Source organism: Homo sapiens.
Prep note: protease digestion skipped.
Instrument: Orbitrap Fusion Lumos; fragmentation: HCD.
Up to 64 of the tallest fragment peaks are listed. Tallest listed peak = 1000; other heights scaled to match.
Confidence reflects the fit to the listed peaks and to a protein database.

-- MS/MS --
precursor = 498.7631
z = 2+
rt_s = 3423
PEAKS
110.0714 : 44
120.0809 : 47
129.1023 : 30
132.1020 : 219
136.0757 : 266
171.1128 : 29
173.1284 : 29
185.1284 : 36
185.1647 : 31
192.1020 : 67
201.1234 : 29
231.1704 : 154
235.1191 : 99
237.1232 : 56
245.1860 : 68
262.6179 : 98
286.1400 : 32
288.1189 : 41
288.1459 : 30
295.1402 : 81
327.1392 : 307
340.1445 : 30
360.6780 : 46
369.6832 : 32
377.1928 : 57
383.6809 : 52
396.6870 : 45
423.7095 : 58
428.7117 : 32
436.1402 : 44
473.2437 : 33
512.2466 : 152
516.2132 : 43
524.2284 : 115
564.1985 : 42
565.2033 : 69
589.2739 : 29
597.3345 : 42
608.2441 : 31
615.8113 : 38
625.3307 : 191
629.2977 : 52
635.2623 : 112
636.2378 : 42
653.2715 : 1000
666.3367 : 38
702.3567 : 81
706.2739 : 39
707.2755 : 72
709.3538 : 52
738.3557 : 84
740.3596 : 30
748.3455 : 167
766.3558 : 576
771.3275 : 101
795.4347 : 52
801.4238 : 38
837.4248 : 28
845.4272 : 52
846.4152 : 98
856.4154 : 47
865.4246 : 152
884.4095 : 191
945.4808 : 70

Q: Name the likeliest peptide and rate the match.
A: HPAAM(ox)ELVL
Estimated probability: 99%

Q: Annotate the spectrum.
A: 132.1020 y1 | 231.1704 y2 | 235.1191 b2 | 377.1928 b4 | 524.2284 b5 | 262.6179 b5^2+ | 653.2715 b6 | 327.1392 b6^2+ | 766.3558 b7 | 383.6809 b7^2+ | 865.4246 b8 | 288.1459 b3-18 | 589.2739 b6-64 | 635.2623 b6-18 | 702.3567 b7-64 | 748.3455 b7-18 | 801.4238 b8-64 | 738.3557 a7 | 837.4248 a8 | 516.2132 int. PAAM(ox)E | 629.2977 int. PAAM(ox)EL | 110.0714 Imm-H

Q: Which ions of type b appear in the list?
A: b2, b4, b5, b6, b7 and b8.

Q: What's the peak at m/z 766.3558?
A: mz=766.3558; ion=b7; description=the first 7 residues (HPAAMEL), charge 1+

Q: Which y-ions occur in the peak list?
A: y1 and y2.

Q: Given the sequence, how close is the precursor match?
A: From the calculated m/z, 498.7628, an error of +0.6 ppm follows.